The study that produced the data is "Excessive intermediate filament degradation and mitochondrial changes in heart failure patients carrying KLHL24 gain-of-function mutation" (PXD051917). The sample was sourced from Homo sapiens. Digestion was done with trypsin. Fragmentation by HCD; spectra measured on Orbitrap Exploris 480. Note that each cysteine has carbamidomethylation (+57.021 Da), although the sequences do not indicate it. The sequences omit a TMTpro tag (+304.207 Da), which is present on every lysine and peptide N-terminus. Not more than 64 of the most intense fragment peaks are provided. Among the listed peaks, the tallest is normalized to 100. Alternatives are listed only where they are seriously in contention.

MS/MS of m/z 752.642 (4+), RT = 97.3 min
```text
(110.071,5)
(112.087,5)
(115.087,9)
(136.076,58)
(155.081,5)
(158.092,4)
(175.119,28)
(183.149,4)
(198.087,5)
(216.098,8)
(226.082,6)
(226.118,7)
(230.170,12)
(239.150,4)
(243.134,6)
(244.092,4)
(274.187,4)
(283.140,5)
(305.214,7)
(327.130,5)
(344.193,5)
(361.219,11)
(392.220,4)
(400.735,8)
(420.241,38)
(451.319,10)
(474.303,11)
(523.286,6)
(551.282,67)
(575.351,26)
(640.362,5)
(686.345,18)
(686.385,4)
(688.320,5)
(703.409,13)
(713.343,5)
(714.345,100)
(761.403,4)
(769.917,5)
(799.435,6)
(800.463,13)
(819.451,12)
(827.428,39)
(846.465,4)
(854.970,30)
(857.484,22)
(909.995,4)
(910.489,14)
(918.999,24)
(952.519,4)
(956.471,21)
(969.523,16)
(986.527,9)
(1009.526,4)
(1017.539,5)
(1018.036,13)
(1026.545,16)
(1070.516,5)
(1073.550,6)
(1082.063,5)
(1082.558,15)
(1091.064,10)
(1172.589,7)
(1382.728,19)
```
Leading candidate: DMYLENTQAVRPLGEEGPQTLSVR (very strong)
Modifications: only the fixed ones
Calculated monoisotopic mass: 3006.5405 Da
Matched intensity: 91%
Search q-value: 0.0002
Source protein: Alpha-protein kinase 3 (ALPK3, Q96L96)
Taxon: Homo sapiens
Measured neutral mass: 3006.539 Da
Order not fixed by the main ion series: P12-L13, G14-E15
Fragment annotation:
175.119	y_1
274.187	y_2
361.219	y_3
474.303	y_4
575.351	y_5
703.409	y_6
800.463	y_7
400.735	y_7^2
857.484	y_8
986.527	y_9
1172.589	y_11
1382.728	y_13
769.917	y_14^2
819.451	y_15^2
854.970	y_16^2
918.999	y_17^2
969.523	y_18^2
1026.545	y_19^2
1091.064	y_20^2
420.241	b_1
551.282	b_2
714.345	b_3
827.428	b_4
956.471	b_5
1070.516	b_6
158.092	y_1-NH3
344.193	y_3-NH3
686.385	y_6-NH3
392.220	y_7-NH3^2
761.403	y_14-NH3^2
846.465	y_16-NH3^2
909.995	y_17-H2O^2
910.489	y_17-NH3^2
1017.539	y_19-H2O^2
1018.036	y_19-NH3^2
1082.063	y_20-H2O^2
1082.558	y_20-NH3^2
523.286	a_2
686.345	a_3
799.435	a_4
155.081	internal GP
198.087	internal NT-H2O
216.098	internal NT
226.082	internal EN-H2O
226.118	internal PQ
243.134	internal LE
244.092	internal EN
283.140	internal GPQ
112.087	imm(R-NH3)
136.076	imm(Y)
305.214	tag ion